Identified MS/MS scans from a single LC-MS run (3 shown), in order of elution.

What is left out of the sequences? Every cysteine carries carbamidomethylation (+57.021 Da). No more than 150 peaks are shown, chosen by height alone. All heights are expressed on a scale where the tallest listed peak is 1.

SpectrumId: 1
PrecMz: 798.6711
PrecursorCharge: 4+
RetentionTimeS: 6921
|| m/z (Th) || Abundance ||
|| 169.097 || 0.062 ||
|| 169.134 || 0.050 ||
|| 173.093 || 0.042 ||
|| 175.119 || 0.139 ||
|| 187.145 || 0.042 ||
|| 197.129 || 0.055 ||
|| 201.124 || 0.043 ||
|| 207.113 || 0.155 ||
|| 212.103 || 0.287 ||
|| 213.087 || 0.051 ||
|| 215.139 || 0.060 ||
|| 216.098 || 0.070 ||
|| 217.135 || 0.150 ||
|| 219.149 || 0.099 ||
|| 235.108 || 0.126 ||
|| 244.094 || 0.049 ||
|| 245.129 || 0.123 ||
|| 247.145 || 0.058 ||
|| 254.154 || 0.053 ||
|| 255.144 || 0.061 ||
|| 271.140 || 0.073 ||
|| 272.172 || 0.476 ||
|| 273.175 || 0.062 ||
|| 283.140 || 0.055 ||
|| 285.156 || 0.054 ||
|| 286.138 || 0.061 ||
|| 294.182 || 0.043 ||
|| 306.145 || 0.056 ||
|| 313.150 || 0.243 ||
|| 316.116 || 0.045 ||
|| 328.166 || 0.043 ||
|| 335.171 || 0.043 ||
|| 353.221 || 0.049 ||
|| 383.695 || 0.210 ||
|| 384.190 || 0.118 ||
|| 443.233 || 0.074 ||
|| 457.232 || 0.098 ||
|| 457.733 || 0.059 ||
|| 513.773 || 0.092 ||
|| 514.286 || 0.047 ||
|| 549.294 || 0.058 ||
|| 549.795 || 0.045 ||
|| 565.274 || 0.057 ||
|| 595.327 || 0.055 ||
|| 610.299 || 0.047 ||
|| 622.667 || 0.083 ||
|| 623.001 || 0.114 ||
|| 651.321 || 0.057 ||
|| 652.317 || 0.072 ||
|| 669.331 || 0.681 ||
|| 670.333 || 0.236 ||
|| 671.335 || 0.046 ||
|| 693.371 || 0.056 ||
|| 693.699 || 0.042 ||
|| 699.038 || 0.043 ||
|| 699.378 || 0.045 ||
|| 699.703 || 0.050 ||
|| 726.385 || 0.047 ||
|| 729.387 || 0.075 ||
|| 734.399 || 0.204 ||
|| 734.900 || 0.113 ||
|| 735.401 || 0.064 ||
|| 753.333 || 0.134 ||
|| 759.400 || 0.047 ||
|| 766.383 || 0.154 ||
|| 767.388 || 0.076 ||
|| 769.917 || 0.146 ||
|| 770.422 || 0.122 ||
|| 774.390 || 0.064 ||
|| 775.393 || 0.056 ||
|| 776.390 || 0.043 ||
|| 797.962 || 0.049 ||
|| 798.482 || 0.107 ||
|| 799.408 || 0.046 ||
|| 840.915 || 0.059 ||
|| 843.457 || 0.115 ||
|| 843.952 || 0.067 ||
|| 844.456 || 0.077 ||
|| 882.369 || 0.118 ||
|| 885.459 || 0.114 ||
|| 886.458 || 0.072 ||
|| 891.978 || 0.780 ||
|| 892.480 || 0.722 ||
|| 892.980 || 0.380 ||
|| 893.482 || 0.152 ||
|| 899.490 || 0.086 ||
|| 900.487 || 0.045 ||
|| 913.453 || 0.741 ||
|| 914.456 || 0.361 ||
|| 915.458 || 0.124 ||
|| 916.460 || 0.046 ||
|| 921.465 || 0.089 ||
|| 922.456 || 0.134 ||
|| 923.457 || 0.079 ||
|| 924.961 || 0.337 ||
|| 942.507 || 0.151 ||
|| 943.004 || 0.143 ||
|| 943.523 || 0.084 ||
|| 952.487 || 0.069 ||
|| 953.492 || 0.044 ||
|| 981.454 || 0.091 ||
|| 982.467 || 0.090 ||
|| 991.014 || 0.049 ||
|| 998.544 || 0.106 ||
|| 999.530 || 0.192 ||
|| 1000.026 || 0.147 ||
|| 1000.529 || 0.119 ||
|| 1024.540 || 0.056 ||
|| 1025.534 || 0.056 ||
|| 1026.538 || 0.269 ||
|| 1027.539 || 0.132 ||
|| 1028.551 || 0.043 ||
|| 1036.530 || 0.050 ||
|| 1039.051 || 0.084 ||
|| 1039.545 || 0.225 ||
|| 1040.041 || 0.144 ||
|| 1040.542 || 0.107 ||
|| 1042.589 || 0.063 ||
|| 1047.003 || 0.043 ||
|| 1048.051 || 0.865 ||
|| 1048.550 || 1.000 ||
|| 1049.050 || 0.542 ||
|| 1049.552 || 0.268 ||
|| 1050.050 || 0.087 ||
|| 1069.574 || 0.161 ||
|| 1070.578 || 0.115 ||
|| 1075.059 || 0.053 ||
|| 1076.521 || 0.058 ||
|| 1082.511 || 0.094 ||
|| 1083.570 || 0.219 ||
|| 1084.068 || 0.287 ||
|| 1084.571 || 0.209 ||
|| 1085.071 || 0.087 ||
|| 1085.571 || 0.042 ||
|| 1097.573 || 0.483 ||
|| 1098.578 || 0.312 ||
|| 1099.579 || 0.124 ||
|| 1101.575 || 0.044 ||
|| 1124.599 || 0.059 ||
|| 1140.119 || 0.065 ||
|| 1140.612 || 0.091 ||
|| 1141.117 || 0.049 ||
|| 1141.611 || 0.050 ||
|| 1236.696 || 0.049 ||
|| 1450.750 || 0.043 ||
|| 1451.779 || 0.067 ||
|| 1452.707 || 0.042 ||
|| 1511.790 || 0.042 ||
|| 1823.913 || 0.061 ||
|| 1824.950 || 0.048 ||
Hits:
  RPVSNDPFIAPNTPFAPGRDSLLSQIEPR	0.99
Molecular formula: C142H223N41O43; Intensity explained: 77%; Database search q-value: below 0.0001; Organism: Ruegeria pomeroyi; Precursor neutral mass: 3190.655 Da
Identified fragments:
* 175.12 = y1
* 272.17 = y2
* 729.39 = y6
* 1042.59 = y9
* 734.40 = y13²⁺
* 769.92 = y14²⁺
* 843.46 = y15²⁺
* 891.98 = y16²⁺
* 942.51 = y17²⁺
* 999.53 = y18²⁺
* 1048.05 = y19²⁺
* 699.04 = y19³⁺
* 1083.57 = y20²⁺
* 1140.12 = y21²⁺
* 669.33 = b6
* 335.17 = b6²⁺
* 766.38 = b7
* 383.70 = b7²⁺
* 913.45 = b8
* 457.23 = b8²⁺
* 1026.54 = b9
* 513.77 = b9²⁺
* 1097.57 = b10
* 549.29 = b10²⁺
* 255.14 = y2-NH3
* 384.19 = y3-NH3
* 991.01 = y18-NH3²⁺
* 1039.05 = y19-H2O²⁺
* 1039.55 = y19-NH3²⁺
* 651.32 = b6-H2O
* 885.46 = a8
* 998.54 = a9
* 1069.57 = a10
* 169.10 = int AP
* 169.13 = int PV-CO
* 197.13 = int PV
* 201.12 = int SL
* 212.10 = int PN
* 213.09 = int DP
* 216.10 = int NT
* 217.14 = int PF-CO
* 245.13 = int PF
* 283.14 = int APN
* 313.15 = int PNT
* 273.18 = y2 iso1
* 457.73 = b8²⁺ iso1
* 549.80 = b10²⁺ iso1
* 670.33 = b6 iso1
* 671.34 = b6 iso2
* 699.38 = y19³⁺ iso1
* 734.90 = y13²⁺ iso1
* 735.40 = y13²⁺ iso2
* 767.39 = b7 iso1
* 770.42 = y14²⁺ iso1
* 843.95 = y15²⁺ iso1
* 844.46 = y15²⁺ iso2
* 886.46 = a8 iso1
* 892.48 = y16²⁺ iso1
* 892.98 = y16²⁺ iso2
* 893.48 = y16²⁺ iso3
* 914.46 = b8 iso1
* 915.46 = b8 iso2
* 916.46 = b8 iso3
* 943.00 = y17²⁺ iso1
* 1000.03 = y18²⁺ iso1
* 1000.53 = y18²⁺ iso2
* 1027.54 = b9 iso1
* 1028.55 = b9 iso2
* 1040.04 = y19-NH3²⁺ iso1
* 1040.54 = y19-NH3²⁺ iso2
* 1048.55 = y19²⁺ iso1
* 1049.05 = y19²⁺ iso2
* 1049.55 = y19²⁺ iso3
* 1070.58 = a10 iso1
* 1084.07 = y20²⁺ iso1
* 1084.57 = y20²⁺ iso2
* 1085.07 = y20²⁺ iso3
* 1098.58 = b10 iso1
* 1099.58 = b10 iso2
* 1140.61 = y21²⁺ iso1
* 1141.12 = y21²⁺ iso2
* 1141.61 = y21²⁺ iso3

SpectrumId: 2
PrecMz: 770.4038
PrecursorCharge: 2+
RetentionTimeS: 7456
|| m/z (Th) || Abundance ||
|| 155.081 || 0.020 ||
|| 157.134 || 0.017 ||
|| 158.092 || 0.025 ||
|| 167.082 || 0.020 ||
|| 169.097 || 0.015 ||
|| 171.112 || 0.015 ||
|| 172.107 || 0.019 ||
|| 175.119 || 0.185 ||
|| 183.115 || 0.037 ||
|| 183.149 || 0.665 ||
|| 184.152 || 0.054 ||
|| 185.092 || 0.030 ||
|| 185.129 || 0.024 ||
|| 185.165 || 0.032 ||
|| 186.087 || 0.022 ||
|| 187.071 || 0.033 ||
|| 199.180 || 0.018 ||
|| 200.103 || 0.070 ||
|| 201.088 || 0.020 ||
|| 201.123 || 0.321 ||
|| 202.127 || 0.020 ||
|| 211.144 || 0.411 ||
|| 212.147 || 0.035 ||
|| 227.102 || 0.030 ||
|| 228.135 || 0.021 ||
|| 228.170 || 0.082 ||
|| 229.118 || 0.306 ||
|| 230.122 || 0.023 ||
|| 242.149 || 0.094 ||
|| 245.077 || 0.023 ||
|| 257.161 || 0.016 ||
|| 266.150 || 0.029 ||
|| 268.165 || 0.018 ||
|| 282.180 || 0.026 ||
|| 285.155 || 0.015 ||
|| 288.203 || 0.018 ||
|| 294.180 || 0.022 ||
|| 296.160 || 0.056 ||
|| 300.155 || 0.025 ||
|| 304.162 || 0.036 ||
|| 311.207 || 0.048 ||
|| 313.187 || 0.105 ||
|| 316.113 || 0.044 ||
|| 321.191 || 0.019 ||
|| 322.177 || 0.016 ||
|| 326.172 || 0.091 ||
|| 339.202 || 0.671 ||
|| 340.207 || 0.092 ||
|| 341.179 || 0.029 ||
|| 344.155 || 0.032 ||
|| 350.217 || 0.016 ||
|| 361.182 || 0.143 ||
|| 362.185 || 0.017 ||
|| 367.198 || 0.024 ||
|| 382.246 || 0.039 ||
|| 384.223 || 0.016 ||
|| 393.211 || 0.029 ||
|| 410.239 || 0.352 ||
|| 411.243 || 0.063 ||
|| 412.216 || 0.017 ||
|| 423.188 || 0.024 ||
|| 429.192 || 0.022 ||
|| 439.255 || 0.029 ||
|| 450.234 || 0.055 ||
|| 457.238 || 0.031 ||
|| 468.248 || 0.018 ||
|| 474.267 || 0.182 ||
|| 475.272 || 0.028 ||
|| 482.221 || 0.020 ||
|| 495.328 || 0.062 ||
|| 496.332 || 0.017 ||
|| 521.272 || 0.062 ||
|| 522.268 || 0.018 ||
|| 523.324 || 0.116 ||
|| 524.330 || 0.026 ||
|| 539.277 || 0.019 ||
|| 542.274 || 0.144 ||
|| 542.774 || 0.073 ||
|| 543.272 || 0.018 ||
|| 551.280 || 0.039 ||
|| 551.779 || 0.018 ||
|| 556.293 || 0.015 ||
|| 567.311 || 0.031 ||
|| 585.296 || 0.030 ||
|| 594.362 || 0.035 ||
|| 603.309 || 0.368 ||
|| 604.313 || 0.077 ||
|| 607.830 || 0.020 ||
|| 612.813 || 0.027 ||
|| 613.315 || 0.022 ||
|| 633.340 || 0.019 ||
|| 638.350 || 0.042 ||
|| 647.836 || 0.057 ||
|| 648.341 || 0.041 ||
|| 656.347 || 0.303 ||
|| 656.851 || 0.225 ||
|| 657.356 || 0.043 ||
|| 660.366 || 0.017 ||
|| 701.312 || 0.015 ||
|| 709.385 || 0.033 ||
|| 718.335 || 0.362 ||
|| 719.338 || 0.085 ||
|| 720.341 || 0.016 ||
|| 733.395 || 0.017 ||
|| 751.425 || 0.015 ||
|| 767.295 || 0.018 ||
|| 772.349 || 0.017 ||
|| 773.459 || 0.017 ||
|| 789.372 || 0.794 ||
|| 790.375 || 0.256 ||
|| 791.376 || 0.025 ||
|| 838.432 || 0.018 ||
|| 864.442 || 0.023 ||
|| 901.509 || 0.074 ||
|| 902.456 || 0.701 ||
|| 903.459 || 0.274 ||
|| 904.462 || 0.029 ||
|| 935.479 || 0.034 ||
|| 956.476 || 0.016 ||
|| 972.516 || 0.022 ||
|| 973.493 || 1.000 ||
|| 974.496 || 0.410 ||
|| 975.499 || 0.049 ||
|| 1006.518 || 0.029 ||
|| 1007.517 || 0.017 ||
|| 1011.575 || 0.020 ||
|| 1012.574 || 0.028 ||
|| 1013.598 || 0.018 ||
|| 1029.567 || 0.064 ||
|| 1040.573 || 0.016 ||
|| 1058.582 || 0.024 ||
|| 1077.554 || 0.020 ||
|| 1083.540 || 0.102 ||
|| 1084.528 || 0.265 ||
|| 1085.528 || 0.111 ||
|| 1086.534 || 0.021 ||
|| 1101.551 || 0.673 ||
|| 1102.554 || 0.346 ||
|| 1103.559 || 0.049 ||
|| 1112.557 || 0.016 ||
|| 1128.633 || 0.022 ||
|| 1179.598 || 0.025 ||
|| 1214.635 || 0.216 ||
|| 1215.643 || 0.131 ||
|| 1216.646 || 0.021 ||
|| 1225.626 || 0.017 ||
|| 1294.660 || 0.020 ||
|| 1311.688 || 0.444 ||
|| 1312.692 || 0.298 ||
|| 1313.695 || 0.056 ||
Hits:
  VEPLQALADELGER	0.99
Molecular formula: C66H110N18O24; Intensity explained: 88%; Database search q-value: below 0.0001; Organism: Ruegeria pomeroyi; Precursor neutral mass: 1538.793 Da
Identified fragments:
* 175.12 = y1
* 304.16 = y2
* 361.18 = y3
* 474.27 = y4
* 603.31 = y5
* 718.34 = y6
* 789.37 = y7
* 902.46 = y8
* 973.49 = y9
* 1101.55 = y10
* 551.28 = y10²⁺
* 1214.64 = y11
* 1311.69 = y12
* 656.35 = y12²⁺
* 229.12 = b2
* 326.17 = b3
* 439.26 = b4
* 567.31 = b5
* 638.35 = b6
* 158.09 = y1-NH3
* 344.16 = y3-NH3
* 457.24 = y4-NH3
* 585.30 = y5-H2O
* 701.31 = y6-NH3
* 772.35 = y7-NH3
* 956.48 = y9-NH3
* 1083.54 = y10-H2O
* 1084.53 = y10-NH3
* 542.27 = y10-H2O²⁺
* 1294.66 = y12-NH3
* 647.84 = y12-NH3²⁺
* 201.12 = a2
* 157.13 = int AL-CO
* 171.11 = int LG
* 172.11 = int QA-CO
* 183.15 = int PL-CO
* 185.13 = int AL
* 187.07 = int AD
* 200.10 = int QA
* 211.14 = int PL
* 227.10 = int EP
* 242.15 = int LQ
* 245.08 = int DE
* 300.16 = int LAD
* 313.19 = int LQA
* 316.11 = int ADE
* 339.20 = int PLQ
* 384.22 = int QALA
* 410.24 = int PLQA
* 468.25 = int EPLQ
* 523.32 = int PLQAL
* 594.36 = int PLQALA
* 184.15 = int PL-CO iso1
* 202.13 = a2 iso1
* 212.15 = int PL iso1
* 230.12 = b2 iso1
* 340.21 = int PLQ iso1
* 362.19 = y3 iso1
* 411.24 = int PLQA iso1
* 475.27 = y4 iso1
* 524.33 = int PLQAL iso1
* 542.77 = y10-H2O²⁺ iso1
* 543.27 = y10-H2O²⁺ iso2
* 551.78 = y10²⁺ iso1
* 604.31 = y5 iso1
* 648.34 = y12-NH3²⁺ iso1
* 656.85 = y12²⁺ iso1
* 657.36 = y12²⁺ iso2
* 719.34 = y6 iso1
* 720.34 = y6 iso2
* 790.38 = y7 iso1
* 791.38 = y7 iso2
* 903.46 = y8 iso1
* 904.46 = y8 iso2
* 974.50 = y9 iso1
* 975.50 = y9 iso2
* 1085.53 = y10-NH3 iso1
* 1086.53 = y10-NH3 iso2
* 1102.55 = y10 iso1
* 1103.56 = y10 iso2
* 1215.64 = y11 iso1
* 1216.65 = y11 iso2
* 1312.69 = y12 iso1
* 1313.70 = y12 iso2

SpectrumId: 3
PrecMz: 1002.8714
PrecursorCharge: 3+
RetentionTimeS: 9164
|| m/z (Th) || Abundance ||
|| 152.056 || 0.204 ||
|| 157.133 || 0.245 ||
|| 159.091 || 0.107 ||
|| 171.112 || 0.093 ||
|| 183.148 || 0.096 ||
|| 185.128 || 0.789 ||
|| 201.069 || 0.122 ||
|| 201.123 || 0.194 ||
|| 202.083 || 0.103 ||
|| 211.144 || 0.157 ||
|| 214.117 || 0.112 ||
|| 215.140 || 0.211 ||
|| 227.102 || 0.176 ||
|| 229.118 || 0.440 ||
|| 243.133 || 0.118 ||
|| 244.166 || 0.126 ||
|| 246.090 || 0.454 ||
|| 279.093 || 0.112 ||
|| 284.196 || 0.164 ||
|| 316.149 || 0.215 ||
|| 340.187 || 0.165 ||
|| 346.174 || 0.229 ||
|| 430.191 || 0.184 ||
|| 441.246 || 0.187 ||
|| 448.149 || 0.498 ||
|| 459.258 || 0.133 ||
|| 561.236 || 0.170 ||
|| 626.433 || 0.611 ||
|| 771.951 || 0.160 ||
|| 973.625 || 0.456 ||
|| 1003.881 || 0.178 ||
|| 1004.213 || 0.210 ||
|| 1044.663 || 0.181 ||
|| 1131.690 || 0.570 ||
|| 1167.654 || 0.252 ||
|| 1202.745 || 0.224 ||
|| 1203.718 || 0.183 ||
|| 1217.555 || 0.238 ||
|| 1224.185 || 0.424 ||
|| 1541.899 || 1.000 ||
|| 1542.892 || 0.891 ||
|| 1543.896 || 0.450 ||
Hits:
  MNSDILYTIVDEAPELASASFLPIIRK	0.90
Molecular formula: C136H220N32O42S; Intensity explained: 73%; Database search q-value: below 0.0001; Organism: Ruegeria pomeroyi; Precursor neutral mass: 3005.592 Da
Identified fragments:
* 626.43 = y5
* 973.63 = y8
* 1044.66 = y9
* 1131.69 = y10
* 1202.75 = y11
* 1541.90 = y14
* 246.09 = b2
* 448.15 = b4
* 561.24 = b5
* 157.13 = int LA-CO
* 183.15 = int LP-CO
* 185.13 = int LA
* 201.12 = int DI-CO
* 202.08 = int NS
* 211.14 = int LP
* 215.14 = int TI
* 227.10 = int PE
* 229.12 = int DI
* 243.13 = int EL
* 316.15 = int SDI
* 340.19 = int PEL
* 430.19 = int NSDI
* 1542.89 = y14 iso1
* 1543.90 = y14 iso2

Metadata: Organisms in this study: Alteromonas macleodii and Ruegeria pomeroyi DSS-3. Recorded for this sample: strain: DSS-3; material: cells; medium: glucose + acetate. Digestion protease: trypsin. Source instrument: Orbitrap Fusion.